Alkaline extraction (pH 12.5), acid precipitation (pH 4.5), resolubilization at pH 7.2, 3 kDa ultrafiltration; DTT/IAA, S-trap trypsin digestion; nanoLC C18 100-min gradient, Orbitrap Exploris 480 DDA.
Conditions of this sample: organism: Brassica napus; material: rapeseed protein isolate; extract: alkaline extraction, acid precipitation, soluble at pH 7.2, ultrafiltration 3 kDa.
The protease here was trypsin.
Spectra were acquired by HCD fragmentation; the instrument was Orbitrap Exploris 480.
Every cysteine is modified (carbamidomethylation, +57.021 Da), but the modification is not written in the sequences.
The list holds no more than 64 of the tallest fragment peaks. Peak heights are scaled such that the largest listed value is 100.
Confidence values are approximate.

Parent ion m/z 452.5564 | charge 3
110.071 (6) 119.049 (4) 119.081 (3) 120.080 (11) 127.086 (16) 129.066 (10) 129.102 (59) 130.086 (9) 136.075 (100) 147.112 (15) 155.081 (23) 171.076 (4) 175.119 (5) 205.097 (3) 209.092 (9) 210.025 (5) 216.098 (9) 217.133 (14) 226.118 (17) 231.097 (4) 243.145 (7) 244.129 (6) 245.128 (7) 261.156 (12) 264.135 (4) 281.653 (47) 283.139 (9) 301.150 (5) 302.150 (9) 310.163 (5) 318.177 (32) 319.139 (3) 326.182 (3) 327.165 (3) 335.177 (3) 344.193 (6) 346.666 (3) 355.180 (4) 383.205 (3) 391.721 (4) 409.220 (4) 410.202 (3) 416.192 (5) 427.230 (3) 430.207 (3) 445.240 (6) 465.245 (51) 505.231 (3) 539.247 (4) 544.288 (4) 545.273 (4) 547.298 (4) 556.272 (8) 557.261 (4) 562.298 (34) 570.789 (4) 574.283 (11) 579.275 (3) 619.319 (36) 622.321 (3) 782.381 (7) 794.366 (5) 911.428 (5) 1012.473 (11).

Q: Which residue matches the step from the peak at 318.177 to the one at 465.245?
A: Observed 147.068, residue mass 147.068, matched to phenylalanine (F).

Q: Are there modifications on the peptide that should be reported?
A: None to report.

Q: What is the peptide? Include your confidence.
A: TNKTEYGPFGNK (99%)

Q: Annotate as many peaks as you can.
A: 147.112 = y1 | 261.156 = y2 | 318.177 = y3 | 465.245 = y4 | 562.298 = y5 | 281.653 = y5++ | 619.319 = y6 | 310.163 = y6++ | 782.381 = y7 | 911.428 = y8 | 1012.473 = y9 | 570.789 = y10++ | 216.098 = b2 | 344.193 = b3 | 445.240 = b4 | 574.283 = b5 | 794.366 = b7 | 129.102 = y1-H2O | 130.086 = y1-NH3 | 243.145 = y2-H2O | 244.129 = y2-NH3 | 301.150 = y3-NH3 | 545.273 = y5-NH3 | 326.182 = b3-H2O | 327.165 = b3-NH3 | 427.230 = b4-H2O | 556.272 = b5-H2O | 557.261 = b5-NH3 | 127.086 = internal-GP-CO | 155.081 = internal-GP | 205.097 = internal-FG | 217.133 = internal-PF-CO | 231.097 = internal-TE | 245.128 = internal-PF | 302.150 = internal-GPF | 319.139 = internal-FGN | 416.192 = internal-PFGN | 120.080 = immonium F | 136.075 = immonium Y

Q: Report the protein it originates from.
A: Jacalin-type lectin domain-containing protein (HID58_021552, A0ABQ8CWR9, Brassica napus), residues 151 to 162 (not unique: other genes encoding it, 2).